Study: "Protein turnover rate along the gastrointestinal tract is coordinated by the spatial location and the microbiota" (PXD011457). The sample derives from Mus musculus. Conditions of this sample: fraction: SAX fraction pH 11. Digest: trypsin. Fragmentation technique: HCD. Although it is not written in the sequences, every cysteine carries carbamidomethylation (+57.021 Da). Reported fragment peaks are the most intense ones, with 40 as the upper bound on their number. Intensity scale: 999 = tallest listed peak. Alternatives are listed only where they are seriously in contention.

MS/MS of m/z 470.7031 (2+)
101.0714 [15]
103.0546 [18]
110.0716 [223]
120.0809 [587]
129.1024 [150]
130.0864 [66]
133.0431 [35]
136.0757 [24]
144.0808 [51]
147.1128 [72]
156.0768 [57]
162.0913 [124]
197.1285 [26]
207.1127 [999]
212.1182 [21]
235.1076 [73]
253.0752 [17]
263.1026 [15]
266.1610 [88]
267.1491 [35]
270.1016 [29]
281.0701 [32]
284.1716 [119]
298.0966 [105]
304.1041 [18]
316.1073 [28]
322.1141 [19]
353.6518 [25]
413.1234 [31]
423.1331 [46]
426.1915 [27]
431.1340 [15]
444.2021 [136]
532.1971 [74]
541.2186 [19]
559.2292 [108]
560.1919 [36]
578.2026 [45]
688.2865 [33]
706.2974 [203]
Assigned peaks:
* 147.11 = y(1) +K
* 284.17 = y(2) +H
* 444.20 = y(3) +C
* 559.23 = y(4) +D
* 706.30 = y(5) +F
* 353.65 = y(5)(2+)
* 235.11 = b(2) +SF
* 129.10 = y(1)-H2O
* 130.09 = y(1)-NH3
* 266.16 = y(2)-H2O
* 426.19 = y(3)-H2O
* 541.22 = y(4)-H2O
* 688.29 = y(5)-H2O
* 207.11 = a(2)
* 263.10 = int FD
* 270.10 = int CH-CO
* 298.10 = int CH
* 413.12 = int DCH
* 423.13 = int FDC
* 560.19 = int FDCH
* 110.07 = immonium H
* 120.08 = immonium F
* 133.04 = immonium C(cam)
Peptide call: SFFDCHK [0.99]
PTMs: only the fixed ones; Elemental formula: C42H57N11O12S; Calculated monoisotopic mass: 939.3909 Da; Error: +0.8 ppm; Backbone bonds with an ion: 5 of 6; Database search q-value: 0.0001; Protein match: Retinoid-inducible serine carboxypeptidase (Scpep1, Q920A5); Position in protein: 148-154; Taxon: Mus musculus; Precursor neutral mass: 939.392 Da; Order not shown by the fragments: S1-F2